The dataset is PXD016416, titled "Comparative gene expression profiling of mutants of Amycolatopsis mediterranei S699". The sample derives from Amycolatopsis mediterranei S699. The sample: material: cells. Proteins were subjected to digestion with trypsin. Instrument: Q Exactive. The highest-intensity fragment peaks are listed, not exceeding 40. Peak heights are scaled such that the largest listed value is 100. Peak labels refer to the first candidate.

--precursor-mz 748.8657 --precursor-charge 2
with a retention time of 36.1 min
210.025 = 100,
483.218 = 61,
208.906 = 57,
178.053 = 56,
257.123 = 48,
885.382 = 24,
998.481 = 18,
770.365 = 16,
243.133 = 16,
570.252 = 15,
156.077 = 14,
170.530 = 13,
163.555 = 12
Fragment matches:
y1 156.077
b2 243.133
y2 257.123
y4 483.218
y5 570.252
y7 770.365
y8 885.382
y9 998.481
Interpretation: LEQQIDSLSPETH
ID confidence: confident
Chemical formula: C63H101N17O25; Calculated monoisotopic mass: 1495.7155 Da; Error: +0.9 ppm; Bonds covered: 8 of 12; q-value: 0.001; Protein match: Polyribonucleotide nucleotidyltransferase (pnp, A0A9R0UBP2); Residues: 392-404